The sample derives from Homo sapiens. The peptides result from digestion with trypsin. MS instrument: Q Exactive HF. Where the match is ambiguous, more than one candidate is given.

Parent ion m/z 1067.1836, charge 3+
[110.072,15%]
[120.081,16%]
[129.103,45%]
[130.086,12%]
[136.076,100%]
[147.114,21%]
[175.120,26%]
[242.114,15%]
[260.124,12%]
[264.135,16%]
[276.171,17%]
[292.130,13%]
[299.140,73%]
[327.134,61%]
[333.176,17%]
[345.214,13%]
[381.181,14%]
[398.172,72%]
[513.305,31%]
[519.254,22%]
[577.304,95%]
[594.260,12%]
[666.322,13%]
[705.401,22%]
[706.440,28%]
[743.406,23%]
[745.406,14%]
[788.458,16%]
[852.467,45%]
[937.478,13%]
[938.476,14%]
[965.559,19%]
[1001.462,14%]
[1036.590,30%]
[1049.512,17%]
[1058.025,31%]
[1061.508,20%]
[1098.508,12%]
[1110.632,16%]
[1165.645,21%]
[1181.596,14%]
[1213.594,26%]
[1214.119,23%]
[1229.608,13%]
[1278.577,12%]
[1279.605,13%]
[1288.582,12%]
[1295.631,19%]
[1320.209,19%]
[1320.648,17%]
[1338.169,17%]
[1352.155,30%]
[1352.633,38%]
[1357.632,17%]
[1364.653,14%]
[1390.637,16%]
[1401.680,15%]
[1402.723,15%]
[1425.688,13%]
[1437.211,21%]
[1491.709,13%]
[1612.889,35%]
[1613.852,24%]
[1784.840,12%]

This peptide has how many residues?
27 residues long.

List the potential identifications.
{"YYAVNYPLRDGIDDESYEAIFKPVM[+15.9949]SK": "99%"}

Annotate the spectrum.
120.081 immonium F, 129.103 y1-H2O, 130.086 y1-NH3, 136.076 immonium Y, 147.114 y1, 276.171 int FK, 299.140 a2, 327.134 b2, 381.181 y3, 398.172 b3, 513.305 y5-CH4SO, 577.304 y5, 594.260 b5-NH3, 705.401 y6, 852.467 y7, 965.559 y8, 1036.590 y9, 1061.508 parent-NH3^3, 1165.645 y10, 1213.594 y21^2, 1352.155 y23^2, 1401.680 y24^2, 1437.211 y25^2, 1784.840 b15